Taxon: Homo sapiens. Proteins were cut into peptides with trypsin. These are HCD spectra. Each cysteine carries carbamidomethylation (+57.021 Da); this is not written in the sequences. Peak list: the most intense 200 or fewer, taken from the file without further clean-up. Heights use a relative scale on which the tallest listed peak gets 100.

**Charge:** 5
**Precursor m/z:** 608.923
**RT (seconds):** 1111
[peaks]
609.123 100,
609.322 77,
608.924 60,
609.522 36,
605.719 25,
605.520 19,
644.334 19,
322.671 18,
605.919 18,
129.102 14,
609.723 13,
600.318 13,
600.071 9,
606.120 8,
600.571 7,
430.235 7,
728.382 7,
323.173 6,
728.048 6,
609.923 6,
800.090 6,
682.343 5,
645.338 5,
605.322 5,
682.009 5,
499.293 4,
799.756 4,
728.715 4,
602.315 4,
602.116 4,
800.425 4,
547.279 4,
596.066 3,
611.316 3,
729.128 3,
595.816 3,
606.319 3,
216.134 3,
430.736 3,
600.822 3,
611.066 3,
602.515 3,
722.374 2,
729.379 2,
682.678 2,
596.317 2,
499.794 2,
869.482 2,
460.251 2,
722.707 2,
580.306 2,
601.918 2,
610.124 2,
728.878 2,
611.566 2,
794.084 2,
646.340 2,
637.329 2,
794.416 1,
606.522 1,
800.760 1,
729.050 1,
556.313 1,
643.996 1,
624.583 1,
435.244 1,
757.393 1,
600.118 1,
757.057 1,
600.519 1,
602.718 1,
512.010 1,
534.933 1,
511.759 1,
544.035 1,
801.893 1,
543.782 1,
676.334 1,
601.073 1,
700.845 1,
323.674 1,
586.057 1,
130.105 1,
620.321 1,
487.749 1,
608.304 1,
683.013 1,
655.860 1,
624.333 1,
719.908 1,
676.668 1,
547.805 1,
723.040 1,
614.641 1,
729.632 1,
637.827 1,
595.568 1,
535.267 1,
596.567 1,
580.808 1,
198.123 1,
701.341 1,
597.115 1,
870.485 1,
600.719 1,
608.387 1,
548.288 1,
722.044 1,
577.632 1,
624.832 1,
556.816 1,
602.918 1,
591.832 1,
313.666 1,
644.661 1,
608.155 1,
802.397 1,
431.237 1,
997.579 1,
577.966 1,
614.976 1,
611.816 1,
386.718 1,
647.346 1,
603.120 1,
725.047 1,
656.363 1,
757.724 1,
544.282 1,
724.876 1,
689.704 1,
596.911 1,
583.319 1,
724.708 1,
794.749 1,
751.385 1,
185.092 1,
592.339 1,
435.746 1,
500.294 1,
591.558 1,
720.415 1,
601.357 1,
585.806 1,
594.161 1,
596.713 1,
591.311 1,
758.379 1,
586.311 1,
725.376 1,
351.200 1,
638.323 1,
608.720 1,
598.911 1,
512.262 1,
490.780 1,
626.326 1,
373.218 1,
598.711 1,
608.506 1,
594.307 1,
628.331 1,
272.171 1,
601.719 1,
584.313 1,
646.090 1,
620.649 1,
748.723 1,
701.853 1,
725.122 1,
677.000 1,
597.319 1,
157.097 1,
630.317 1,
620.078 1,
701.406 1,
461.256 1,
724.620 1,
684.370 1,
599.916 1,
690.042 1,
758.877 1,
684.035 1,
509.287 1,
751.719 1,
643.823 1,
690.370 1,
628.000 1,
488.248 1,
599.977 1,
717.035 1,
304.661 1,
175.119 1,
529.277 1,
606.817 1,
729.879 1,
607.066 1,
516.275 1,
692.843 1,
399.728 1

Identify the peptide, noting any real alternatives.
{"KSIRDTPAKNAQKSNQNGKDSKPSSTPR": "99%"}

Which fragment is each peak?
157.097 internal-PS-CO
175.119 y1
185.092 internal-PS
198.123 b2-H2O
216.134 b2
272.171 y2
313.666 y6-H2O^2+
322.671 y6^2+
323.173 y6^2+ 13C
323.674 y6^2+ 13C2
351.200 b6^2+
373.218 y3
386.718 y7^2+
399.728 b7^2+
430.235 y8^2+
430.736 y8^2+ 13C
431.237 y8^2+ 13C2
435.244 b8^2+
435.746 b8^2+ 13C
460.251 y4
461.256 y4 13C
487.749 y9^2+
488.248 y9^2+ 13C
490.780 b9-NH3^2+
499.293 b9^2+
499.794 b9^2+ 13C
500.294 b9^2+ 13C2
509.287 b14^3+
529.277 y5-H2O
534.933 y15^3+
535.267 y15^3+ 13C
547.279 y5
547.805 b10-NH3^2+
556.313 b10^2+
556.816 b10^2+ 13C
577.632 y16^3+
577.966 y16^3+ 13C
580.306 y11^2+
580.808 y11^2+ 13C
583.319 b5-NH3
591.832 b11^2+
592.339 b11^2+ 13C
605.322 prec-H2O^5+
605.520 prec-NH3^5+
605.719 prec-NH3^5+ 13C
605.919 prec-NH3^5+ 13C2
606.120 prec-NH3^5+ 13C3
608.924 prec^5+
609.123 prec^5+ 13C
609.322 prec^5+ 13C2
609.522 prec^5+ 13C3
620.321 y17^3+
620.649 y17^3+ 13C
626.326 y6-H2O
628.000 b17^3+
628.331 b17^3+ 13C
637.329 y12^2+
637.827 y12^2+ 13C
638.323 y12^2+ 13C2
643.996 y18^3+
644.334 y6
645.338 y6 13C
646.340 y6 13C2
647.346 y6 13C3
655.860 b12^2+
656.363 b12^2+ 13C
682.009 y19^3+
682.343 y19^3+ 13C
682.678 y19^3+ 13C2
683.013 y19^3+ 13C3
689.704 b19^3+
690.042 b19^3+ 13C
692.843 y13-NH3^2+
719.908 b13^2+
720.415 b13^2+ 13C
724.708 y20^3+
725.047 y20^3+ 13C
725.376 y20^3+ 13C2
728.048 b20^3+
728.382 b20^3+ 13C
728.715 b20^3+ 13C2
729.050 b20^3+ 13C3
757.057 b21^3+
757.393 b21^3+ 13C
757.724 b21^3+ 13C2
758.379 y14^2+
758.877 y14^2+ 13C
799.756 b22^3+
800.090 b22^3+ 13C
800.425 b22^3+ 13C2
800.760 b22^3+ 13C3
801.893 y15^2+
802.397 y15^2+ 13C
869.482 b8
870.485 b8 13C
997.579 b9

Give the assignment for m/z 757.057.
You are looking at b21^3+ at m/z 757.057, which corresponds to the first 21 residues (KSIRDTPAKNAQKSNQNGKDS), charge 3+.

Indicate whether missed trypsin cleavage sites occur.
Missed after K1, R4, K9, K13 and K19; count 5.

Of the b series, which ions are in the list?
b2, b6, b7, b8, b9, b10, b11, b12, b13, b14, b17, b19, b20, b21 and b22.